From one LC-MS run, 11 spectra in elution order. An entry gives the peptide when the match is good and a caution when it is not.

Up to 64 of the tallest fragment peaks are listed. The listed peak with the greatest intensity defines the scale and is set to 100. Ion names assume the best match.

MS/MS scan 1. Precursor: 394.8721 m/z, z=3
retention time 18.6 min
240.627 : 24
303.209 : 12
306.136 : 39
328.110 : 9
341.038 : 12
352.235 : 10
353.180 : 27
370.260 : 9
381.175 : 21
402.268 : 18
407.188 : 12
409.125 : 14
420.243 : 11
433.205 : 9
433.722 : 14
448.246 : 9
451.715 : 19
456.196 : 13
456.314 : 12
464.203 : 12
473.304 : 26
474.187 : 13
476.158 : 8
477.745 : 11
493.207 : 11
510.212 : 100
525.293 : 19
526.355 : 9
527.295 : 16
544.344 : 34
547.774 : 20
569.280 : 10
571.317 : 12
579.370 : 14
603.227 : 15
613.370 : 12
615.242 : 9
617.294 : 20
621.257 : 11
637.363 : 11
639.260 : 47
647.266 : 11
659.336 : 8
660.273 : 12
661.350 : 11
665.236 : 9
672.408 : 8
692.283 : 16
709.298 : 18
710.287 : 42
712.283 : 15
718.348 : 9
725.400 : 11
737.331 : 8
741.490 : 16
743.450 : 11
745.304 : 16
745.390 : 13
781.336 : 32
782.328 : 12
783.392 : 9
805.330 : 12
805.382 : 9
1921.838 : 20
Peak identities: {"402.268": "y4", "473.304": "y5 +A", "544.344": "y6 +A", "381.175": "b3 +VKE[Cation:Al]", "510.212": "b4 +E", "639.260": "b5 +E", "710.287": "b6 +A", "781.336": "b7 +A", "621.257": "b5-H2O", "692.283": "b6-H2O", "353.180": "a3"}
Plausible peptides:
1) VKEEEAALAAK, carrying an aluminium ion in place of three protons (+23.958 Da) at an undetermined site	90%
Taxon: Homo sapiens

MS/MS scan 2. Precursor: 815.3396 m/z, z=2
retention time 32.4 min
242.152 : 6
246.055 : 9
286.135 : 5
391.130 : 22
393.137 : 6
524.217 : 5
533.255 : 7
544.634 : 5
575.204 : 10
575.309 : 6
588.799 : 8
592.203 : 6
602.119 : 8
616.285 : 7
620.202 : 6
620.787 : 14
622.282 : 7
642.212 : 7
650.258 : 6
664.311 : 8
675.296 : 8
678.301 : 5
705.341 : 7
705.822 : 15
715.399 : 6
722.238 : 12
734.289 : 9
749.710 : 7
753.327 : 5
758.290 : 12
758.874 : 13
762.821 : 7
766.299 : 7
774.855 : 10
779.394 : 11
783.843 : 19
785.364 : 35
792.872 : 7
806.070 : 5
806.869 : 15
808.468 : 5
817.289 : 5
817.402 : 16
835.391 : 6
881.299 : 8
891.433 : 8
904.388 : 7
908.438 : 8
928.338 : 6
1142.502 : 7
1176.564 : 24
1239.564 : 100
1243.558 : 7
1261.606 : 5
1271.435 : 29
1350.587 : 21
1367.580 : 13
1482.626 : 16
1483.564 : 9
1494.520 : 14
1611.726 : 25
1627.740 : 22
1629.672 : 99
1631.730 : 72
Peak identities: {"1142.502": "y10", "1239.564": "y11 +P", "391.130": "b3 +DM[Oxidation]Q", "575.204": "b5 +PS", "1271.435": "b11", "1483.564": "b13 +LV", "1350.587": "y12-NH3", "675.296": "y12-H2O^2", "817.289": "b7-H2O", "1629.672": "parent"}
Plausible peptides:
1) DM[Oxidation]QPSMESDM[Dioxidation]ALVK	20%
2) DM[Oxidation]QPSM[Dioxidation]ESDMALVK	15%

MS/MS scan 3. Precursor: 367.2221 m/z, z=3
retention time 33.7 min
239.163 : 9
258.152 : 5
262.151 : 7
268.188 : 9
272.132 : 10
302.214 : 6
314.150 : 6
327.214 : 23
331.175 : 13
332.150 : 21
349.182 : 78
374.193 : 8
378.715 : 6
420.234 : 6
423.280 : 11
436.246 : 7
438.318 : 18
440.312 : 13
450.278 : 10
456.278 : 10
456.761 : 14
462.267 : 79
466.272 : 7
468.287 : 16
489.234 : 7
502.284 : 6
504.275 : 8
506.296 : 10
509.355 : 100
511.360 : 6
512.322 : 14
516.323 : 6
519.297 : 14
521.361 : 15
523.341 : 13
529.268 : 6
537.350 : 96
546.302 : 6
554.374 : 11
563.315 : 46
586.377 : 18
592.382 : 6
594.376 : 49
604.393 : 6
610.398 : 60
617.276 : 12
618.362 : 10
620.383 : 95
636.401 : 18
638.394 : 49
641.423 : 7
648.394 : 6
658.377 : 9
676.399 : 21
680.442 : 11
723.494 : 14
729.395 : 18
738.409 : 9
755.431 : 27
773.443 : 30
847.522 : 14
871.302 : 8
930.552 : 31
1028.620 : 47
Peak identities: {"262.151": "y2 +SR", "349.182": "y3 +S", "462.267": "y4 +L", "563.315": "y5 +T", "676.399": "y6 +L", "1028.620": "y9 +VRP", "327.214": "b3 +AVR", "537.350": "b5 +PL", "638.394": "b6 +T", "331.175": "y3-H2O", "378.715": "y7-NH3^2", "456.278": "y8-H2O^2", "506.296": "y9-NH3^2", "620.383": "b6-H2O", "509.355": "a5"}
Plausible peptides:
1) AVRPLTLSSR	99%
Molecular formula: C47H86N16O14; Taxon: Homo sapiens

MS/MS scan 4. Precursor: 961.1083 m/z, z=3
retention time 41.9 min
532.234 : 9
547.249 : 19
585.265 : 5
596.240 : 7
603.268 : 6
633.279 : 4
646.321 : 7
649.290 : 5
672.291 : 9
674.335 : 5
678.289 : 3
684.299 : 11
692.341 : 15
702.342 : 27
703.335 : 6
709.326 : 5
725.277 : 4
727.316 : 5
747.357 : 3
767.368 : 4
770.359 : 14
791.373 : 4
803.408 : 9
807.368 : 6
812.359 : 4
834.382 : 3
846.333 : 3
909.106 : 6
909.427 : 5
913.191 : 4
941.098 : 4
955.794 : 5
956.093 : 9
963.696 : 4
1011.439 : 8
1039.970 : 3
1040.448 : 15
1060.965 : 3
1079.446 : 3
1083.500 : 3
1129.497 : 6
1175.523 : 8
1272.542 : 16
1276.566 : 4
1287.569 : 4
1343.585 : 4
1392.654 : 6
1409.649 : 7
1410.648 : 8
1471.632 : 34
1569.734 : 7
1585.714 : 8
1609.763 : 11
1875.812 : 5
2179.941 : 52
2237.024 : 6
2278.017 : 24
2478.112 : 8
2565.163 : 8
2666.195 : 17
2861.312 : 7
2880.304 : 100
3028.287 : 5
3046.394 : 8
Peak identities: {"547.249": "y4", "646.321": "y5 +V", "747.357": "y6 +T", "1011.439": "y18^2", "1039.970": "y19^2 +G", "2179.941": "y20 +T", "1175.523": "y22^2 +AV", "2478.112": "y23 +Q", "2565.163": "y24 +S", "2666.195": "y25 +T", "532.234": "b5", "603.268": "b6 +A", "702.342": "b7 +V", "791.373": "y14-NH3^2", "585.265": "b6-H2O", "1287.569": "b25-H2O^2"}
Plausible peptides:
1) SQTSQAVTGGHTQIQAGS[Formyl]HTETVEQDR	15%
2) SQTSQAVTGGHTQIQAGSHT[Formyl]ETVEQDR	10%
3) SQTSQAVTGGHT[Formyl]QIQAGSHTETVEQDR	10%

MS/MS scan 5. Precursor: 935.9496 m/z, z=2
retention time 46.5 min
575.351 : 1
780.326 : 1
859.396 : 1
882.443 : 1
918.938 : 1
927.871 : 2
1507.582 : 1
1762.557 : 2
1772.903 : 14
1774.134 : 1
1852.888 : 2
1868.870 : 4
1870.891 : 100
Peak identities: {"575.351": "y5", "1870.891": "parent"}
Plausible peptides:
1) KSTGS[Phospho]PTQETQAPFIAK	30%
2) KSTGSPTQET[Phospho]QAPFIAK	10%
3) KS[Phospho]TGSPTQETQAPFIAK	5%
4) KSTGSPT[Phospho]QETQAPFIAK	5%

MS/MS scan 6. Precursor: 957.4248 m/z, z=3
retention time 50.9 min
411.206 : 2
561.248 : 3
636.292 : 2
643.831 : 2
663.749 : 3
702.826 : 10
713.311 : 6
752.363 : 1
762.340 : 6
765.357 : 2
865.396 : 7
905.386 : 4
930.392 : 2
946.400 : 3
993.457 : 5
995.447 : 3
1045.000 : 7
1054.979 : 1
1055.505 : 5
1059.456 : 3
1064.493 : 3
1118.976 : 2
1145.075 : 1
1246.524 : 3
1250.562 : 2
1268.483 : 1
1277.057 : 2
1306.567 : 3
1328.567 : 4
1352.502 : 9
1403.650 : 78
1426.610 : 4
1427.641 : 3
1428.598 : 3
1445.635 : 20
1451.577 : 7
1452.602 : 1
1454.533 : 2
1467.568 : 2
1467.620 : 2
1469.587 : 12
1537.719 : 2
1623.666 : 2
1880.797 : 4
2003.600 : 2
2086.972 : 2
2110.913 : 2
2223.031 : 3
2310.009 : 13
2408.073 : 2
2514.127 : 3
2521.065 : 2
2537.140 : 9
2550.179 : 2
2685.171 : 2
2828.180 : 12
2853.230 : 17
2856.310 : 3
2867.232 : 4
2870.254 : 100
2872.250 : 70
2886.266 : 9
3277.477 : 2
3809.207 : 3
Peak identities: {"636.292": "y6", "865.396": "y9 +TGA", "993.457": "y10 +Q", "1064.493": "y11 +A", "1403.650": "y15", "1054.979": "y22^2", "2310.009": "y24 +SN", "2537.140": "y26 +QV", "561.248": "b4", "1059.456": "b9", "1467.620": "b13", "2870.254": "parent"}
Plausible peptides:
1) WM[Oxidation]QVSNPEAGETVPGGQAQTGASTESGR and a sodium ion in place of a proton (+21.982 Da), position not fixed by the fragments	25%
2) W[Oxidation]MQVSNPEAGETVPGGQAQTGASTESGR with a sodium ion in place of a proton (+21.982 Da) (unlocalised)	15%

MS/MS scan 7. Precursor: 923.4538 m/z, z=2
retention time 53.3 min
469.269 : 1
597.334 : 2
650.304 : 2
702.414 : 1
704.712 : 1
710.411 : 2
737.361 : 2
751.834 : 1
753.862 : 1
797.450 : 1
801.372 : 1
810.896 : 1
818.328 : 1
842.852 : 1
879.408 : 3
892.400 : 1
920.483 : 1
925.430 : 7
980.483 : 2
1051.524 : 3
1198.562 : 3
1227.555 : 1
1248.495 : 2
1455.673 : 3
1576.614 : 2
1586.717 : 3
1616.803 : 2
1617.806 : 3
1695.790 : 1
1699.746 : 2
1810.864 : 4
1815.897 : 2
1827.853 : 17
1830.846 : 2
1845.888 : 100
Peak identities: {"469.269": "b4", "597.334": "b5 +Q", "710.411": "b6 +I", "797.450": "b7 +S", "1586.717": "b14", "737.361": "y13-NH3^2", "801.372": "y14-NH3^2", "1455.673": "b13-NH3", "1845.888": "parent"}
Plausible peptides:
1) VQQLQISVDQHGDNLK + an aluminium ion in place of three protons (+23.958 Da) (site open)	40%

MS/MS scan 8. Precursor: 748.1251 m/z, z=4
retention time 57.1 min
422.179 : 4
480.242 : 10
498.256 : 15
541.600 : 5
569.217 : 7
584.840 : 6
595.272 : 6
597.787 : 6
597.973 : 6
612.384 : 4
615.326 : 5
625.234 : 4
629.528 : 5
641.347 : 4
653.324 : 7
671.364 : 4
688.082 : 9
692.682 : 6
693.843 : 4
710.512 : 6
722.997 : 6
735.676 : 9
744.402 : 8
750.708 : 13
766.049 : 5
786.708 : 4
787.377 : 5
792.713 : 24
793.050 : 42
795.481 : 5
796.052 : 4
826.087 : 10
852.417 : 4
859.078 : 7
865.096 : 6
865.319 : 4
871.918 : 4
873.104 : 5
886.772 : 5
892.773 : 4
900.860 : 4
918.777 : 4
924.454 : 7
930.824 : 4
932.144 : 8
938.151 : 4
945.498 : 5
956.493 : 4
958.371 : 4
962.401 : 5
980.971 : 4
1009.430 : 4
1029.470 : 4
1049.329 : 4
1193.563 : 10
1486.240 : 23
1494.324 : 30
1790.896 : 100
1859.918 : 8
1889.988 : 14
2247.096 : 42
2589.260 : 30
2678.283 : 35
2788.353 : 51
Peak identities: {"641.347": "y11^2", "1790.896": "y15", "1889.988": "y16 +V", "945.498": "y16^2", "2247.096": "y20", "792.713": "y21^3 +E", "2589.260": "y23 +NV", "892.773": "y24^3 +S", "1029.470": "b10", "498.256": "b5-NH3", "793.050": "y21^3+i"}
Plausible peptides:
1) SLLSNVEGDNAVPM[Oxidation]QHNN[Deamidated]RPTQPLKGR	30%
2) SLLSNVEGDNAVPM[Oxidation]QHN[Deamidated]NRPTQPLKGR	25%
3) SLLSNVEGDNAVPM[Oxidation]QHNNRPTQ[Deamidated]PLKGR	5%
4) SLLSNVEGDNAVP[Oxidation]MQHNN[Deamidated]RPTQPLKGR	5%

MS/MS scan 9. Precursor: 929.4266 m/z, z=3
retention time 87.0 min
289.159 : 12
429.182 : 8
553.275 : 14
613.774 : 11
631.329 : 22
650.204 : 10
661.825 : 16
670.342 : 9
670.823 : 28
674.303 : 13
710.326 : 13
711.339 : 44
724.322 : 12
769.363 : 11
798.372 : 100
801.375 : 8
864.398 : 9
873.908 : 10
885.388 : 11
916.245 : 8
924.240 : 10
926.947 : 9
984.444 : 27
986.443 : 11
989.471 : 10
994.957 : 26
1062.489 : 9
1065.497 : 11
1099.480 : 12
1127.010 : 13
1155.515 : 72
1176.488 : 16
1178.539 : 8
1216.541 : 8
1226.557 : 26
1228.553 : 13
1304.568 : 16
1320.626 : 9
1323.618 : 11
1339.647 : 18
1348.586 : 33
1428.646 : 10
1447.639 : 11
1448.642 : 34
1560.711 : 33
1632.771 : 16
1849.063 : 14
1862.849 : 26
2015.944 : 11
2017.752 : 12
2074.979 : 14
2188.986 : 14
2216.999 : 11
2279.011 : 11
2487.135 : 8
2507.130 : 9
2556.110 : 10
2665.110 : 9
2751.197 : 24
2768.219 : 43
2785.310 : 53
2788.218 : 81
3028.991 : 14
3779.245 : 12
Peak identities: {"289.159": "y3 +GGR", "553.275": "y5 +YT", "711.339": "y7 +GT", "798.372": "y8 +S", "984.444": "y9 +W", "1155.515": "y11 +GN", "1226.557": "y12 +A", "613.774": "y12^2", "1339.647": "y13 +L", "1062.489": "b10", "1348.586": "b13 +DNG", "1447.639": "b14 +V", "1560.711": "b15 +L", "2556.110": "y25-H2O", "2216.999": "b22-NH3"}
Plausible peptides:
1) VLSAM[Oxidation]IN[Deamidated]SNDDNGVLAGNWSGTYTGGR	30%
2) VLSAM[Oxidation]INSNDDN[Deamidated]GVLAGNWSGTYTGGR	30%
3) VLSAM[Oxidation]INSN[Deamidated]DDNGVLAGNWSGTYTGGR	25%
Taxon: Homo sapiens

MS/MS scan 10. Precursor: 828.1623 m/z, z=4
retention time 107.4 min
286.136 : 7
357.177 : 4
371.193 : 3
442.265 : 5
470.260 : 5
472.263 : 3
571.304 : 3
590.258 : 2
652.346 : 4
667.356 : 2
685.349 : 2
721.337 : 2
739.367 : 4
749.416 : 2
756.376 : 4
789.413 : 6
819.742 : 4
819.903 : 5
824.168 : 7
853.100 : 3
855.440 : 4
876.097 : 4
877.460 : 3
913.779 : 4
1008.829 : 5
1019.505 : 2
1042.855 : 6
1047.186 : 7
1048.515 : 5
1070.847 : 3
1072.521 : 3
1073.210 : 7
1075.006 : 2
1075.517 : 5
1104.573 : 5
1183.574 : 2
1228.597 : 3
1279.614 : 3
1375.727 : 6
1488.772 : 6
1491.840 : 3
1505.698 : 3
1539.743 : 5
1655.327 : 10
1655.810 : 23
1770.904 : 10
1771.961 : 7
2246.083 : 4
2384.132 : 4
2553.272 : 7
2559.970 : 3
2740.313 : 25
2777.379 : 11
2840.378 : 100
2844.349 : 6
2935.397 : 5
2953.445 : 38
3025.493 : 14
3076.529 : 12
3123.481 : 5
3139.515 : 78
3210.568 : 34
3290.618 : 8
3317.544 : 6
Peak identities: {"1104.573": "y9", "1375.727": "y12 +SAL", "1770.904": "y16", "2384.132": "y21", "913.779": "y25^3", "2840.378": "y26 +T", "2953.445": "y27 +L", "1008.829": "y28^3 +A", "3139.515": "y29 +D", "1047.186": "y29^3", "3210.568": "y30 +A", "1070.847": "y30^3", "286.136": "b3 +VAD", "357.177": "b4 +A", "470.260": "b5 +L", "571.304": "b6 +T", "685.349": "b7 +N", "756.376": "b8 +A", "855.440": "b9 +V", "877.460": "y16-NH3^2", "1183.574": "y21-H2O^2", "2935.397": "y27-H2O", "739.367": "b8-NH3"}
Plausible peptides:
1) VADALTNAVAHVDDM[Oxidation]PNALSALSDLHAHK[Formyl]LR	25%
2) VADALTNAVAHVDDM[Oxidation]PNALSALS[Formyl]DLHAHKLR	10%

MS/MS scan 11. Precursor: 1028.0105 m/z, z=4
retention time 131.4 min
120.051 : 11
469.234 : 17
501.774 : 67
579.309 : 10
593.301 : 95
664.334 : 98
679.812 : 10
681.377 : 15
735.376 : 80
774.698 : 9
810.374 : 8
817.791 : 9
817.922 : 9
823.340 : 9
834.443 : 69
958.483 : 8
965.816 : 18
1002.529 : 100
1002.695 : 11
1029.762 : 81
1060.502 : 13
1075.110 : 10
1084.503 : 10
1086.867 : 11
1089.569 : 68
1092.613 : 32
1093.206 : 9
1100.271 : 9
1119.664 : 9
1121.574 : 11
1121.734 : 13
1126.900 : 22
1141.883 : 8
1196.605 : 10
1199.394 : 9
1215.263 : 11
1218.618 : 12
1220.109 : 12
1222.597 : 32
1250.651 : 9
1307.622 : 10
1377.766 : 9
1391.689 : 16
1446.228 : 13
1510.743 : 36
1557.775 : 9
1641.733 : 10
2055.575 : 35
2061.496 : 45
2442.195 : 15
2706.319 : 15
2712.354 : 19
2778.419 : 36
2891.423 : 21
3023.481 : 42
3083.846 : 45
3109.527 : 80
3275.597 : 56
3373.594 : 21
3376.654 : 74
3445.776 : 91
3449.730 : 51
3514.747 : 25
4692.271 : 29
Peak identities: {"593.301": "y5", "664.334": "y6 +A", "735.376": "y7 +A", "834.443": "y8 +V", "1002.529": "y10 +PA", "501.774": "y10^2", "1089.569": "y11 +S", "1218.618": "y12 +E", "469.234": "b4", "2442.195": "b21", "2778.419": "b25", "2891.423": "b26 +I", "1446.228": "b26^2", "1510.743": "b27^2 +E", "3275.597": "b30 +SPA", "3445.776": "b32 +VA", "579.309": "internal-PPAAIE"}
Plausible peptides:
1) LPEEWSQWLGGSSWP[Oxidation]GYVRPLPPAAIESPAVAAPAYSR	15%
2) LPEEW[Oxidation]SQWLGGSSWPGYVRPLPPAAIESPAVAAPAYSR	5%
3) LPEEWSQWLGGSSW[Oxidation]PGYVRPLPPAAIESPAVAAPAYSR	5%
4) LPEEWSQW[Oxidation]LGGSSWPGYVRPLPPAAIESPAVAAPAYSR	5%

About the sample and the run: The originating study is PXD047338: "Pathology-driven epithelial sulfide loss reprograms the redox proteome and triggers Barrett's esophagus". The specimen is from Homo sapiens. Sample conditions: material: esophageal biopsy. Proteolytic enzyme: trypsin. The peptides were measured on timsTOF Pro 2.